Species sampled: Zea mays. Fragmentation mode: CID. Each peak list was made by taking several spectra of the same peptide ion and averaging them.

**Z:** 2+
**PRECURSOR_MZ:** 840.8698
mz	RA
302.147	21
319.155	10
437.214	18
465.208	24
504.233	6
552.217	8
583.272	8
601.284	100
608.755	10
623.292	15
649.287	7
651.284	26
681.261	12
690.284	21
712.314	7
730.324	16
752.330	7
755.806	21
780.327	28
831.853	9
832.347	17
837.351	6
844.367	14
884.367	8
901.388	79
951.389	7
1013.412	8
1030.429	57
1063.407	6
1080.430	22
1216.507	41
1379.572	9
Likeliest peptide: VAMYWEGNEPGQDGK
P(correct): 0.99
Mods: none; Molecular formula: C73H105N19O25S
Peak annotations: 601.28 y6+ | 901.39 y9+ | 1030.43 y10+ | 1216.51 y11+ | 780.33 b6+ | 651.28 b5+ | 465.21 b4+ | 1080.43 b9+ | 690.28 y12++ | 755.81 y13++ | 302.15 b3+ | 437.21 a4+ | 832.35 p-NH3++ | 730.32 y7+ | 623.29 a5+ | 844.37 y8+ | 608.76 y11++ | 319.16 y3+ | 1379.57 y12+ | 831.85 p-H2O++ | 1013.41 y10-NH3+ | 552.22 internal-AMYW | 884.37 y9-NH3+ | 583.27 y6-H2O+ | 712.31 y7-H2O+ | 951.39 b8+ | 752.33 a6+ | 837.35 b7+ | 504.23 y5+ | 1063.41 b9-NH3+